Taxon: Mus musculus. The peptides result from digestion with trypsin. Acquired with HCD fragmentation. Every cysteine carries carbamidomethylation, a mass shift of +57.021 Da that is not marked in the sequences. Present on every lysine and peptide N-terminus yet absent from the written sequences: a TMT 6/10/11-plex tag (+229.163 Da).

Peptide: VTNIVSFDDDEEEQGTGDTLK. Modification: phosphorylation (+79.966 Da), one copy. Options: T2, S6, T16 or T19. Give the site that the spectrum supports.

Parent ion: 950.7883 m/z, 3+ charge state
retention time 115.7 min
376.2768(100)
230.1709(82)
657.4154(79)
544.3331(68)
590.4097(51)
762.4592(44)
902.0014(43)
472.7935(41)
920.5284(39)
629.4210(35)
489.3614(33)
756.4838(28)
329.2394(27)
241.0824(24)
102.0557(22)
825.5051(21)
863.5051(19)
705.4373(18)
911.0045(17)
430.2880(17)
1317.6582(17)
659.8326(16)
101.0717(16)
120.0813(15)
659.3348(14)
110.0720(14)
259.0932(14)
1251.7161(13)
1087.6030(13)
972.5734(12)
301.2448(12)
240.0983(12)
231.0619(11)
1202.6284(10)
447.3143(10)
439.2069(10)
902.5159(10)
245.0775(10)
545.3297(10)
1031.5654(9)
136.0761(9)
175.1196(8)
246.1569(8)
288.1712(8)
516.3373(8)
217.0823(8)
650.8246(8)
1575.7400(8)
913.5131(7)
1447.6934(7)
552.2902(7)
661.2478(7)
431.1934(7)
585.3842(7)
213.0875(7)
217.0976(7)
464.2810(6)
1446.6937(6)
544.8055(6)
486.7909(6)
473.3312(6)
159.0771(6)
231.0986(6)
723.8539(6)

The site turns out to be S6: VTNIVS[Phospho]FDDDEEEQGTGDTLK. The signal assigned to b3 at 544.3331, b4 at 657.4154 and b5 at 756.4838 is compatible with S6 and not with T2. Agreement with y6 at 863.5051 and y7 at 920.5284 is found for S6 but not for T16. The modification must be on S6, not on T19, to fit y3 at 590.4097, y5 at 762.4592 and y7 at 920.5284.

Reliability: 99%
Assignments: 376.2768 -> y1 | 230.1709 -> tag ion | 657.4154 -> b4 | 544.3331 -> b3 | 590.4097 -> y3 | 762.4592 -> y5 | 920.5284 -> y7 | 629.4210 -> a4 | 489.3614 -> y2 | 756.4838 -> b5 | 329.2394 -> b1 | 241.0824 -> internal EE-18 | 102.0557 -> immonium E | 825.5051 -> b6-98 | 863.5051 -> y6 | 705.4373 -> y4 | 430.2880 -> b2 | 1317.6582 -> b10-98 | 101.0717 -> immonium Q | 120.0813 -> immonium F | 259.0932 -> internal EE | 1087.6030 -> b8-98 | 972.5734 -> b7-98 | 301.2448 -> a1 | 231.0619 -> internal DD | 1202.6284 -> b9-98 | 902.5159 -> y7-18 | 245.0775 -> internal DE | 1031.5654 -> y8-17 | 516.3373 -> a3 | 217.0823 -> internal DT | 1575.7400 -> b12-98 | 1447.6934 -> b11-98 iso1 | 1446.6937 -> b11-98 | 159.0771 -> internal GT | 231.0986 -> internal EE-28